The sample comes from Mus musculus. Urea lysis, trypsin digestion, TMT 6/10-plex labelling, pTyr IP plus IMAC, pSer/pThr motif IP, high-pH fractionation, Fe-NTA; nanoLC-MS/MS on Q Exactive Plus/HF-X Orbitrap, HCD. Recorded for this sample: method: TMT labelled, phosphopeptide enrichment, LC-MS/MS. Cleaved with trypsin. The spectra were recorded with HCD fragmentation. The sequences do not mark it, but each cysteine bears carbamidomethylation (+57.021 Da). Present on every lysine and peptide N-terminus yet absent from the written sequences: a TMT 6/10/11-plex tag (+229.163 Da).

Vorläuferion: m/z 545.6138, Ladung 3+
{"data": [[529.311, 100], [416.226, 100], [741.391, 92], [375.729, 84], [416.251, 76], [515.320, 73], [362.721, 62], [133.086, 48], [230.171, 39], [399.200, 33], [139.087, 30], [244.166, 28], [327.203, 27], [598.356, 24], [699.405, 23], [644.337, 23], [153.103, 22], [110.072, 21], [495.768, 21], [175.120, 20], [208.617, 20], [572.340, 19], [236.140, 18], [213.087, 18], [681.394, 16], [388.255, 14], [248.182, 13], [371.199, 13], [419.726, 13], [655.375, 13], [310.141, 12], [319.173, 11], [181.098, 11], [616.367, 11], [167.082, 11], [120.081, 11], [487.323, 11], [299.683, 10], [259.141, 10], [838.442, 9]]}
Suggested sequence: WVTT(+79.97)PPDIPGSR
Chance of being right: 90%
Competing matches: WVT(+79.97)TPPDIPGSR 10%
The doubt is over which residue is modified.
PTMs: phosphorylation on T4
Elemental formula: C68[13C]4H113N17[15N]O23P
Share of listed intensity explained: 61%
Organism: Mus musculus
Measured neutral mass: 1633.820 Da
Termini: one end was not made by the enzyme
Order not fixed by the main ion series: G10-S11
Marked peaks for the first candidate:
- y5+, 529.311
- y4+, 416.226
- y7+, 741.391
- b1+, 416.251
- b2+, 515.320
- whole tag, 230.171
- y4-NH3+, 399.200
- b3-H2O+, 598.356
- b4-H3PO4+, 699.405
- y6+, 644.337
- y1+, 175.120
- y4++, 208.617
- internal PD, 213.087
- a1+, 388.255
- y7++, 371.199
- y8++, 419.726
- internal PPD, 310.141
- y3+, 319.173
- b3+, 616.367
- a2+, 487.323
- y8+, 838.442